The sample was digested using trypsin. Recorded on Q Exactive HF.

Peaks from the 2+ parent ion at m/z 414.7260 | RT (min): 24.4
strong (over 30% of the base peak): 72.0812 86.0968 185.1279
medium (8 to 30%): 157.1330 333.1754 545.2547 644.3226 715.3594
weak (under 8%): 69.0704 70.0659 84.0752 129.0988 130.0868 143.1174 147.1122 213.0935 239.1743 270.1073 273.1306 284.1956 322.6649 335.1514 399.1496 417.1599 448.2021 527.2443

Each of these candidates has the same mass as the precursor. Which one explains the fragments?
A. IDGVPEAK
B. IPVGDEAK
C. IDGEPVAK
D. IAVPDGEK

Answer D: IAVPDGEK.

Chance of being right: 99%
Peak identities:
86.10: imm(L/I)
185.13: b2
72.08: imm(V)
545.25: y5
157.13: a2
644.32: y6
333.18: y3
715.36: y7
399.15: internal PDGE
273.13: y5^2+
70.07: imm(P)
284.20: b3
147.11: y1
322.66: y6^2+
527.24: y5-18
448.20: y4
270.11: internal PDG
130.09: y1-17